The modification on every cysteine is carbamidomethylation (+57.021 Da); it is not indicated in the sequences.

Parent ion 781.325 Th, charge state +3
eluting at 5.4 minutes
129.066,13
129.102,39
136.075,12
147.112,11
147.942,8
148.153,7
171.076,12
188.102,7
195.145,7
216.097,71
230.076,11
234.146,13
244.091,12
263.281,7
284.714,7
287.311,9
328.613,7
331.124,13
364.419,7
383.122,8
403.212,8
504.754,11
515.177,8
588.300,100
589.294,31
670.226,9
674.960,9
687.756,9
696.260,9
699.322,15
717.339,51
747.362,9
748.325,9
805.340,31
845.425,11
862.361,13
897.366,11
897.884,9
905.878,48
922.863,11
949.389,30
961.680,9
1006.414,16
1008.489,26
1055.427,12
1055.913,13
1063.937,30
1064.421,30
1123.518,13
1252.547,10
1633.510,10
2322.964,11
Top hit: TNDNSSNNNEEDYKEPEQSK
Confidence: 0.99
Close rivals: none in contention
Chemical formula: C92H140N28O44; Monoisotopic mass: 2340.9578 Da; Protein match: Cytochrome c oxidase assembly protein (coxA, O76740); Species: Dictyostelium discoideum
Interpreted peaks: 147.112 = y1, 234.146 = y2, 588.300 = y5, 717.339 = y6, 845.425 = y7, 1008.489 = y8, 504.754 = y8²⁺, 1123.518 = y9, 1252.547 = y10, 748.325 = y12²⁺, 805.340 = y13²⁺, 862.361 = y14²⁺, 905.878 = y15²⁺, 949.389 = y16²⁺, 1006.414 = y17²⁺, 1063.937 = y18²⁺, 216.097 = b2, 331.124 = b3, 129.102 = y1-H2O, 699.322 = y6-H2O, 897.366 = y15-NH3²⁺, 1055.427 = y18-NH3²⁺, 515.177 = b5-NH3, 188.102 = a2, 230.076 = int ND, 244.091 = int NE, 136.075 = immonium Y

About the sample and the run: Species listed for the study: Dictyostelium discoideum and Salmonella enterica subsp. enterica serovar Typhimurium str. 14028S. Recorded for this sample: fraction: gel slice 1. Proteins were proteolysed with trypsin. The mass spectrometer used was Q Exactive, with HCD as the fragmentation method.